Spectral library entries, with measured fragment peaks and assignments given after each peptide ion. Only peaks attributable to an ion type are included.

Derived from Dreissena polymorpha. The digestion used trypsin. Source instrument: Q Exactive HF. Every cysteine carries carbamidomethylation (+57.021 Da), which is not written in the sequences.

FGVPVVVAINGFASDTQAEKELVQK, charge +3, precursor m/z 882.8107
296.197  100 internal-VPV
599.347  47 b6
1375.688  44 y12
205.097  42 b2
466.301  40 internal-PVVVA
1446.732  36 y13
939.482  36 y17++
258.144  33 y2-NH3
975.501  33 y18++ isotope
1024.537  32 y19++
395.265  32 internal-VPVV
275.170  28 y2
1650.827  25 y15
825.913  25 y15++
975.004  23 y18++
257.161  22 y2-H2O
270.182  15 internal-VVA
1764.876  14 y16
1173.636  13 y10
1288.680  13 y11
944.546  12 y8
873.495  12 y7
579.386  11 internal-PVVVAI
401.220  11 b4
374.240  10 y3
744.462  10 y6
285.156  9 internal-ING
472.293  9 a5
487.319  9 y4
723.877  8 y13++
500.281  8 b5
276.136  8 internal-GFA
Estimated confidence: 99%

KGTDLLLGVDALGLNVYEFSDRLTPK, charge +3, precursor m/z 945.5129
1255.634  100 y10
244.165  66 y2
1083.603  50 b11
1253.714  48 b13
628.367  38 b6
741.454  36 b7
1092.564  35 y9
1468.737  32 y12
963.524  32 y8
1354.700  27 y11
1012.561  24 b10
1638.858  23 y14
816.452  19 y7
798.463  19 b8
515.280  18 b5
235.107  17 internal-FS
897.541  16 b9
402.197  16 b4
207.112  16 internal-FS-CO
1048.045  16 y19++ isotope
614.398  9 y5
627.356  9 b13++
1047.536  8 y19++
790.443  8 b16++
285.156  8 internal-GLN
228.133  7 internal-LN
1074.563  7 y9-H2O
385.208  7 internal-LGVD
226.155  7 y2-H2O
242.150  7 internal-ALG
Estimated confidence: 99%